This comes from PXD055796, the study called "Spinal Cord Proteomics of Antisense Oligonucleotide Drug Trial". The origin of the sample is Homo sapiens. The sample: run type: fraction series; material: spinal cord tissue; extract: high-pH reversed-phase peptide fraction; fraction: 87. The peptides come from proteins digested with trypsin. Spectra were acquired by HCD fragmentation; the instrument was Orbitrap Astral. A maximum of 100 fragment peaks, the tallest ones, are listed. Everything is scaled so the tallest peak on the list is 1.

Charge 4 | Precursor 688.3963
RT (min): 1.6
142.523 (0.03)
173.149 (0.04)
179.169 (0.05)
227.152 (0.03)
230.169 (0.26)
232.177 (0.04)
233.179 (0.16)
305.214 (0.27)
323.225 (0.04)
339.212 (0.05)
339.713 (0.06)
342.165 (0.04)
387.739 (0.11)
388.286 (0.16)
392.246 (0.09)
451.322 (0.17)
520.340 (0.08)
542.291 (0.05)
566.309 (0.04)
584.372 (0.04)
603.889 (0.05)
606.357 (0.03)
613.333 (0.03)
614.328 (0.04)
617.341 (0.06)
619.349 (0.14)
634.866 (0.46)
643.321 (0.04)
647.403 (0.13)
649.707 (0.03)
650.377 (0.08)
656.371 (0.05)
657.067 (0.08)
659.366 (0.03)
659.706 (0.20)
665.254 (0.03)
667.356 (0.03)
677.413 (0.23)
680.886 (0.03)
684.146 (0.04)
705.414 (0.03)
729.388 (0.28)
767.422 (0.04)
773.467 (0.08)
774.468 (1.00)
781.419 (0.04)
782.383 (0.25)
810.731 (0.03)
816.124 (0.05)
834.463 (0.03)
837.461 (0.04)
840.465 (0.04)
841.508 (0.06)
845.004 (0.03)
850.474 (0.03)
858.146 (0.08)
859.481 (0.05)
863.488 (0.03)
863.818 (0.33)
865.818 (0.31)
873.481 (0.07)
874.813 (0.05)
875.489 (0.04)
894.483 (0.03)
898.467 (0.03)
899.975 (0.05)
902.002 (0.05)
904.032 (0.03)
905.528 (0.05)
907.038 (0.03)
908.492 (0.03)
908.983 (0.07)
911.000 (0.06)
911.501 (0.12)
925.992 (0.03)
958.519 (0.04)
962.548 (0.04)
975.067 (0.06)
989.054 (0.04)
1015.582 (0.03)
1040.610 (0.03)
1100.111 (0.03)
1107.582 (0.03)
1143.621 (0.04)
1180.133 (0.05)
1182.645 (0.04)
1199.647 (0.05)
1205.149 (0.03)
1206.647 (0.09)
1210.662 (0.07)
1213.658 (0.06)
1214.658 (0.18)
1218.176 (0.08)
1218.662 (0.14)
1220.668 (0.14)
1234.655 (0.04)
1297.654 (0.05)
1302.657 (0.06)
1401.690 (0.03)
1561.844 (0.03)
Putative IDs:
  [TMTpro]-SSSTDQK[TMTpro]DSK[TMTpro]PPEK[TMTpro] (confident)
Modified residues: a TMTpro tag on the N-terminus, a TMTpro tag on K7, a TMTpro tag on K10 and a TMTpro tag on K14; Molecular formula: C94[13C]28H204N22[15N]8O39; Calculated mass: 2749.5604 Da; Mass error: -1.6 ppm; Bond coverage: 9 of 13; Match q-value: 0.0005; From protein: Neurofilament heavy polypeptide (NEFH, P12036); Taxon: Homo sapiens; Residues whose order the peaks leave open: Q6-D8, P12-E13
Labelled peaks: 305.214: cleaved tag; 339.212: y3 2+; 387.739: y4 2+; 392.246: b1; 451.322: y1; 566.309: b3; 603.889: y5 2+; 647.403: y6 2+; 657.067: y9 3+; 659.706: b10 3+; 667.356: b4; 677.413: y3; 684.146: precursor-NH3 4+; 729.388: b8 2+; 767.422: b13 3+; 774.468: y4; 782.383: b5; 989.054: b10 2+